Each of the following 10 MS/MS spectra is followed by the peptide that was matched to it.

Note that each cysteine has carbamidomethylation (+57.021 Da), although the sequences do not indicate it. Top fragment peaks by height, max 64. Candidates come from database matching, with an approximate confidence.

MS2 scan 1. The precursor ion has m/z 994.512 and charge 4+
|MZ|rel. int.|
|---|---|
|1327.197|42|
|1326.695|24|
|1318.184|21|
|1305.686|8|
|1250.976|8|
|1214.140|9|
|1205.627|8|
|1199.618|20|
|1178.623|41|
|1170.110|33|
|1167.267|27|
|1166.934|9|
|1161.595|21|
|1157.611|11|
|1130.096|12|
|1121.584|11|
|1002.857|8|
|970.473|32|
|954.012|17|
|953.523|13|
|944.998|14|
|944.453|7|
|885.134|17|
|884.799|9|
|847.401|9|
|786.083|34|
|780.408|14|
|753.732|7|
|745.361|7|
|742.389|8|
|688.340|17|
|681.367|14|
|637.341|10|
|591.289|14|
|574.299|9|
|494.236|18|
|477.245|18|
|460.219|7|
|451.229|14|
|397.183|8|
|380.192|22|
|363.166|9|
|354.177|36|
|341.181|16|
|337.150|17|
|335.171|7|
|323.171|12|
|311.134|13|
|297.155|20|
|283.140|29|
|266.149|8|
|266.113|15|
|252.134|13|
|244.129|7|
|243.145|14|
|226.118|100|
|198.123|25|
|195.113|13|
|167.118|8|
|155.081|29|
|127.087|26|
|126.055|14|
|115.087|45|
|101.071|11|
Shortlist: {"PQGPPPPAGGNPQQPQAPPAGQPQGPPRPPQGGRPSRPPQ": "90%"}
Modified residues: none | Residues whose order the peaks leave open: P1-Q2, P7-A8, G9-N11, P12-Q14, P15-Q16, P19-R28, P29-R34, P35-R37, P39-Q40
Fragment ions:
mz,ion
101.07,immonium Q
127.09,int(GP-CO)
155.08,int(GP)
167.12,int(PP-CO)
195.11,int(PP)
198.12,a2
226.12,b2
244.13,y2
252.13,int(GPP)
266.11,b3-NH3
266.15,int(PPA)
283.14,b3
297.16,int(PQA)
323.17,y3-H2O
341.18,y3
354.18,int(PQQ)
363.17,b4-NH3
380.19,b4
397.18,int(GNPQ)
451.23,int(PQQP)
460.22,b5-NH3
477.25,b5
494.24,int(PPAGGN)
574.30,b6
637.34,y12^2
681.37,y6
742.39,b8
753.73,y22^3
786.08,y23^3
884.80,y26^3
885.13,y26^3 iso1
945.00,y18-NH3^2
970.47,b11
1121.58,y22-NH3^2
1130.10,y22^2
1166.93,y35^3
1167.27,y35^3 iso1
1170.11,y23-NH3^2
1178.62,y23^2
1205.63,y24-NH3^2
1214.14,y24^2
1318.18,y26-NH3^2
1326.70,y26^2
1327.20,y26^2 iso1

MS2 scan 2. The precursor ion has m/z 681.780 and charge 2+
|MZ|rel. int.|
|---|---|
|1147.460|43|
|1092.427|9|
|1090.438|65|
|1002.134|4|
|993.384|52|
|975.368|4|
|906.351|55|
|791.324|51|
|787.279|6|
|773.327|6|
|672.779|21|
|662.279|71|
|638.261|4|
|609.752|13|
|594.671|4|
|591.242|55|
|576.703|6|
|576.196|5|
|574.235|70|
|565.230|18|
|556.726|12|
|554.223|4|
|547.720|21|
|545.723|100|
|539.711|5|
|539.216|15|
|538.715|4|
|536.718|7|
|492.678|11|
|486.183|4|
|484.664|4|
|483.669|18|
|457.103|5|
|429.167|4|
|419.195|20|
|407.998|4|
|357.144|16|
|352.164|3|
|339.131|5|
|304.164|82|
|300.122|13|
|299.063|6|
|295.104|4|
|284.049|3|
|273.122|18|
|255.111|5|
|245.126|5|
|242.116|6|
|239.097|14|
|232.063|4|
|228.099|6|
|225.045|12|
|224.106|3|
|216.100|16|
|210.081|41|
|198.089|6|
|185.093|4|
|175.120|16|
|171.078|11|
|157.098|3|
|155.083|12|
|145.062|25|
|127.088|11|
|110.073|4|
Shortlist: {"SGAGPSDEAGDDER": "99%"}
Modified residues: none | Protein match: Voltage-gated potassium channel KCNC4 (KCNC4, Q03721) | Protein's organism: Homo sapiens | Residues whose order the peaks leave open: G10-D11
Fragment ions:
mz,ion
127.09,int(GP-CO)
145.06,b2
155.08,int(GP)
157.10,int(PS-CO)
175.12,y1
185.09,int(PS)
198.09,b3-H2O
216.10,b3
224.11,int(GPS-H2O)
242.12,int(GPS)
245.13,a4
255.11,b4-H2O
273.12,b4
300.12,int(PSD)
304.16,y2
352.16,b5-H2O
357.14,int(GPSD)
419.20,y3
429.17,int(PSDE)
536.72,y10-H2O^2
545.72,y10^2
554.22,b7-H2O
565.23,y11-H2O^2
574.24,y11^2
591.24,y5
609.75,y12^2
638.26,y13^2
662.28,y6
672.78,precursor-H2O^2
791.32,y7
906.35,y8
975.37,y9-H2O
993.38,y9
1090.44,y10
1147.46,y11

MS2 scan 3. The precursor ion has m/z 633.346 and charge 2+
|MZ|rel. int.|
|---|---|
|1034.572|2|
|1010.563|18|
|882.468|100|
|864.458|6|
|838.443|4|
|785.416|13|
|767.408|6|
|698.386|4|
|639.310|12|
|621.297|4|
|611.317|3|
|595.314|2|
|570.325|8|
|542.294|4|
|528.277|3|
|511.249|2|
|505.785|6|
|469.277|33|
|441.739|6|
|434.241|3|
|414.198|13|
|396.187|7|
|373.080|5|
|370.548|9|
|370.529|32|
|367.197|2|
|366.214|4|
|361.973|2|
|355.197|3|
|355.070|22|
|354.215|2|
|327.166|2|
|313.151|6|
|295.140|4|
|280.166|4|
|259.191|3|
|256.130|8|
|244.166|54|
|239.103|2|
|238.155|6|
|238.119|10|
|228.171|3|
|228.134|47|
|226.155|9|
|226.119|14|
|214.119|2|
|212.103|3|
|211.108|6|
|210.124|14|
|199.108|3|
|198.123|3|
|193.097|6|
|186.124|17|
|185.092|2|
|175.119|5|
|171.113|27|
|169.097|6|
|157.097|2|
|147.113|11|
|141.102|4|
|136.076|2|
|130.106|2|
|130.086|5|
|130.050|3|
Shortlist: {"[+42.0106]-NVKPSQTPQPK": "99%"}
Modified residues: acetylation on the N-terminus | Residues whose order the peaks leave open: N1-V2, P8-Q9
Fragment ions:
mz,ion
130.09,y1-NH3
147.11,y1
157.10,int(PS-CO)
171.11,int(TP-CO)
185.09,int(PS)
198.12,int(PQ-CO)
199.11,int(TP)
226.12,int(PQ)
226.16,y2-H2O
228.13,a2
228.17,int(VK)
238.12,b2-H2O
239.10,b2-NH3
244.17,y2
256.13,b2
295.14,int(PSQ-H2O)
313.15,int(PSQ)
327.17,int(QTP)
354.22,y3-H2O
355.20,y3-NH3
366.21,b3-H2O
367.20,b3-NH3
414.20,int(PSQT)
441.74,y8^2
469.28,y4
505.79,y9^2
511.25,int(PSQTP)
570.33,y5
639.31,int(PSQTPQ)
698.39,y6
767.41,y7-H2O
785.42,y7
864.46,y8-H2O
882.47,y8
1010.56,y9

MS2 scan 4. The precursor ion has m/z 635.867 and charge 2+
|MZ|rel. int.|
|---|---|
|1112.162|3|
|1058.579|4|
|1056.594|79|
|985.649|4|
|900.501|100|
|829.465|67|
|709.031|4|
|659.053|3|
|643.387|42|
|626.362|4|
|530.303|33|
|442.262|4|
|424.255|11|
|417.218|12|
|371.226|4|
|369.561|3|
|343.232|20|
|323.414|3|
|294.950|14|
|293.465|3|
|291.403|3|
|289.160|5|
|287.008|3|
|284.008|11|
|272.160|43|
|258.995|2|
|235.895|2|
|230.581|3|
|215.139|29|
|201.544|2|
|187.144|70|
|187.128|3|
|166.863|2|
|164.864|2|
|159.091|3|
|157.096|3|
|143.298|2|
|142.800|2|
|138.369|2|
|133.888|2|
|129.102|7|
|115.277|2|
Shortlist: {"TLGVAWLLQNR": "99%"}
Modified residues: none | Protein match: Tetratricopeptide repeat protein 23-like (TTC23L, Q6PF05) | Protein's organism: Homo sapiens | Residues whose order the peaks leave open: T1-L2, N10-R11
Fragment ions:
mz,ion
129.10,int(GV-CO)
157.10,int(GV)
159.09,immonium W
187.14,a2
215.14,b2
272.16,b3
289.16,y2
343.23,a4
371.23,b4
417.22,y3
424.26,b5-H2O
442.26,b5
530.30,y4
626.36,y5-NH3
643.39,y5
829.47,y6
900.50,y7
1056.59,y9

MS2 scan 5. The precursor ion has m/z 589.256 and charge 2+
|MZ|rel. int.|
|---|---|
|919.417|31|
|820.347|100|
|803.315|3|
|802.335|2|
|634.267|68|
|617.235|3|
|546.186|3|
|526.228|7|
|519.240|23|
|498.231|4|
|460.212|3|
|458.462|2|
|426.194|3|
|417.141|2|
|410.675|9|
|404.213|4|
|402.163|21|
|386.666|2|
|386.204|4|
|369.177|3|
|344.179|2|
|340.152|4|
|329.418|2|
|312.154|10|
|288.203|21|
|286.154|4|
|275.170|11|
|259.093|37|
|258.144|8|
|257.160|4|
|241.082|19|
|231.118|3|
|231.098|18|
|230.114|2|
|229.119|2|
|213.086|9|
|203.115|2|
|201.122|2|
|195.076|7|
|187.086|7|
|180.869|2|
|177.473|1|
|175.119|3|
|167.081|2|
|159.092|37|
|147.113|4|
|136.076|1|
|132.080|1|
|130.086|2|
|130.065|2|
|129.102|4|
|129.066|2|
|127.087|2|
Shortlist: {"EEVWDDEQK": "99%"}
Modified residues: none | Protein match: Gap junction beta-4 protein (GJB4, Q9NTQ9) | Protein's organism: Homo sapiens | Residues whose order the peaks leave open: none
Fragment ions:
mz,ion
129.10,y1-H2O
130.09,y1-NH3
147.11,y1
159.09,immonium W
201.12,int(EV-CO)
229.12,int(EV)
231.10,a2
241.08,b2-H2O
257.16,y2-H2O
258.14,y2-NH3
259.09,b2
275.17,y2
286.15,int(VW)
340.15,b3-H2O
386.20,y3-H2O
402.16,y6-NH3^2
404.21,y3
410.68,y6^2
417.14,int(WDD)
460.21,y7^2
519.24,y4
526.23,b4-H2O
546.19,int(WDDE)
617.24,y5-NH3
634.27,y5
802.34,y6-H2O
803.32,y6-NH3
820.35,y6
919.42,y7

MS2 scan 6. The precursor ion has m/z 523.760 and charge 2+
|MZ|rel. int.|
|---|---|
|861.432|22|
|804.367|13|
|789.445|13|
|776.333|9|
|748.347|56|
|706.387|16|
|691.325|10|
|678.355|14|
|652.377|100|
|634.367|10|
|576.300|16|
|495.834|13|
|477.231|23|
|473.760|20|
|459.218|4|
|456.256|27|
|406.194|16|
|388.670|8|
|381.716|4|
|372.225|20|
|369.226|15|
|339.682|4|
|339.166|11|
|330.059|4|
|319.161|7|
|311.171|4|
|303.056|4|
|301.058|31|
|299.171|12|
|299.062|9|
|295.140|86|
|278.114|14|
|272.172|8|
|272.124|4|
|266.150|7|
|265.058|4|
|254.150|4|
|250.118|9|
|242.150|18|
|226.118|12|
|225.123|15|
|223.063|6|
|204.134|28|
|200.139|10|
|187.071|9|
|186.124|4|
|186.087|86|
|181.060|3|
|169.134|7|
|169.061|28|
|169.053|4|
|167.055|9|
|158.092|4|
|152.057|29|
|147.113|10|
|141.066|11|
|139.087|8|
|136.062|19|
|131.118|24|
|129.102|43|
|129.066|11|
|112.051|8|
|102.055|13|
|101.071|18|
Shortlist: {"ANLGDVASDGK": "99%"}
Modified residues: none | Protein match: Matrin-3 (MATR3, P43243) | Protein's organism: Homo sapiens | Residues whose order the peaks leave open: A1-N2
Fragment ions:
mz,ion
129.10,y1-H2O
147.11,y1
158.09,a2
169.06,b2-NH3
186.09,b2
186.12,y2-H2O
204.13,y2
272.12,int(GDV)
299.17,b3
319.16,y3
339.17,b4-NH3
406.19,y4
459.22,y5-H2O
477.23,y5
576.30,y6
691.33,y7
748.35,y8
861.43,y9

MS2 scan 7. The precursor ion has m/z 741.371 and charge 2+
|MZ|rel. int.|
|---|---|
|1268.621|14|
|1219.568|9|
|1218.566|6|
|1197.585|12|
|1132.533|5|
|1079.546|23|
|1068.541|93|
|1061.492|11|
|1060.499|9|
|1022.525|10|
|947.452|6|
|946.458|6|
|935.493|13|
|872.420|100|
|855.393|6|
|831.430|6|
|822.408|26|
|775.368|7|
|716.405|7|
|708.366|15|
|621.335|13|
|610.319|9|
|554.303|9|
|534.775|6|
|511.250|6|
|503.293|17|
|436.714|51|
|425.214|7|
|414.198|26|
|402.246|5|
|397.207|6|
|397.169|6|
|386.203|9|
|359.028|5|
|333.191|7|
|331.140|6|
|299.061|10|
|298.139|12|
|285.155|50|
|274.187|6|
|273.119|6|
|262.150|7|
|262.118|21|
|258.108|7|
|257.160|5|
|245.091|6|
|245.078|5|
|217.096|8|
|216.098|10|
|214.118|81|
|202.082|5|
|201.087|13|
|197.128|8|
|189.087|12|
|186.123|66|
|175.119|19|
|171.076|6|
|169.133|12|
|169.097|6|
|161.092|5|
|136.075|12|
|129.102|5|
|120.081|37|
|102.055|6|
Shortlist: {"NVAEPVPGPTGGSSGR": "90%"}
Modified residues: none | Protein match: Fibroblast growth factor-binding protein 3 (FGFBP3, Q8TAT2) | Protein's organism: Homo sapiens | Residues whose order the peaks leave open: N1-V2, G8-G15
Fragment ions:
mz,ion
102.06,immonium E
169.13,int(PV-CO)
175.12,y1
186.12,a2
197.13,int(PV)
201.09,int(AE)
202.08,int(GGS)
214.12,b2
216.10,int(TGG)
257.16,a3
285.16,b3
298.14,int(AEP)
386.20,a4
397.17,b4-NH3
397.21,int(VAEP)
414.20,b4
436.71,y10^2
511.25,b5
534.78,y12^2
610.32,b6
775.37,y9
855.39,y10-NH3
872.42,y10
1068.54,y12
1197.59,y13
1268.62,y14

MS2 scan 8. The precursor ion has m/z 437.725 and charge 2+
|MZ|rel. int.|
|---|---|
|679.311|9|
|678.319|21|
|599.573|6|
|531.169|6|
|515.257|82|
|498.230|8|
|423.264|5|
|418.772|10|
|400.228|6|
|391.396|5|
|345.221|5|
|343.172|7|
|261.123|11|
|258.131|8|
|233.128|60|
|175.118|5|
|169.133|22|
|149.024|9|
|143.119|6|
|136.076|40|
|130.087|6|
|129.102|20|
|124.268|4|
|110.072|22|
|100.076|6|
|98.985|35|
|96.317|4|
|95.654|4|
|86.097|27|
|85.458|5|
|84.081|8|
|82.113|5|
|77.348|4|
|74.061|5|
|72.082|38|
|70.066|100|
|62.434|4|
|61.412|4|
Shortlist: {"PVYDGAPR": "95%"}
Modified residues: none | Residues whose order the peaks leave open: P1-V2, G5-P7
Fragment ions:
mz,ion
70.07,immonium P
72.08,immonium V
136.08,immonium Y
169.13,a2
175.12,y1
258.13,y5^2
400.23,y4
498.23,y5-NH3
515.26,y5
678.32,y6

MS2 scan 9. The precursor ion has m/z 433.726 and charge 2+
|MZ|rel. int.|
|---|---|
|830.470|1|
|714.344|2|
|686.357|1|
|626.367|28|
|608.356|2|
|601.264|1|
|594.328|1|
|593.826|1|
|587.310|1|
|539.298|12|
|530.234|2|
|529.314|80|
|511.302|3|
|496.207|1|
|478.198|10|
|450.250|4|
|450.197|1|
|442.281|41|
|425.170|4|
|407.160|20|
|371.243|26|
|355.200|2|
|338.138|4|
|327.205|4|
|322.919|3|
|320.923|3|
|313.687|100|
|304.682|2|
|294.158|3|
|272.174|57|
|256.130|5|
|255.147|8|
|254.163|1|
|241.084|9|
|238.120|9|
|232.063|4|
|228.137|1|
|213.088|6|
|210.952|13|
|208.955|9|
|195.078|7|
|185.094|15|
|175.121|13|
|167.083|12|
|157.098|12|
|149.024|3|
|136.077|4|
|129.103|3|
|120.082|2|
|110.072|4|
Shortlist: {"[-17.0265]-QEPSAVPR": "99%"}
Modified residues: cyclisation to pyroglutamate on the N-terminus | Protein match: Forkhead box protein J1 (FOXJ1, Q92949) | Protein's organism: Homo sapiens | Residues whose order the peaks leave open: Q1-E2
Fragment ions:
mz,ion
157.10,int(PS-CO)
167.08,int(PS-H2O)
175.12,y1
185.09,int(PS)
213.09,a2
238.12,int(PSA-H2O)
241.08,b2
254.16,y2-H2O
255.15,y2-NH3
256.13,int(PSA)
272.17,y2
304.68,y6-H2O^2
313.69,y6^2
338.14,b3
355.20,int(PSAV)
371.24,y3
407.16,b4-H2O
425.17,b4
442.28,y4
478.20,b5-H2O
496.21,b5
511.30,y5-H2O
529.31,y5
608.36,y6-H2O
626.37,y6

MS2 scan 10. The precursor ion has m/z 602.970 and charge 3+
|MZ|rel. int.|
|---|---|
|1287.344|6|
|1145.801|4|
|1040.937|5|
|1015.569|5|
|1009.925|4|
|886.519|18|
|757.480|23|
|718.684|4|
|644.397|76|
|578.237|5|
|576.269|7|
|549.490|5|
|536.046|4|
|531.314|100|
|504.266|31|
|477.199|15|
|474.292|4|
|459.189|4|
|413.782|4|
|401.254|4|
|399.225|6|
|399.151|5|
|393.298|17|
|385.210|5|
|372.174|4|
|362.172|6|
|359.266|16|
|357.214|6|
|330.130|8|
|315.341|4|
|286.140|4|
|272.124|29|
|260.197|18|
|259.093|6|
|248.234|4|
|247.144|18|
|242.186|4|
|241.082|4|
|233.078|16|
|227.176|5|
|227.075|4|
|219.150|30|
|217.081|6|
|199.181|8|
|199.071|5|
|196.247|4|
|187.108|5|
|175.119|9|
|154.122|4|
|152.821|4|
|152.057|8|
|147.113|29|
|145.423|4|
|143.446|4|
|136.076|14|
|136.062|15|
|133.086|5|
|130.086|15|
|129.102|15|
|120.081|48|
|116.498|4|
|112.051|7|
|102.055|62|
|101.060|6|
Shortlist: {"FVDDVSEEELLGDVLK": "99%"}
Modified residues: none | Protein match: Eukaryotic translation initiation factor 3 subunit B (EIF3B, P55884) | Protein's organism: Homo sapiens | Residues whose order the peaks leave open: F1-V2, S6-E7
Fragment ions:
mz,ion
102.06,immonium E
120.08,immonium F
129.10,y1-H2O
130.09,y1-NH3
147.11,y1
187.11,int(VS)
199.07,int(SE-H2O)
199.18,int(LL-CO)
217.08,int(SE)
219.15,a2
227.18,int(LL)
241.08,int(EE-H2O)
242.19,y2-H2O
247.14,b2
259.09,int(EE)
260.20,y2
272.12,int(GDV)
286.14,int(LGD)
330.13,int(VDD)
359.27,y3
362.17,b3
372.17,int(EEL)
385.21,int(LGDV)
399.23,int(LLGD)
459.19,b4-H2O
474.29,y4
477.20,b4
531.31,y5
576.27,b5
644.40,y6
757.48,y7
886.52,y8
1015.57,y9

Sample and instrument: Source species: Homo sapiens. Precursors were fragmented using HCD.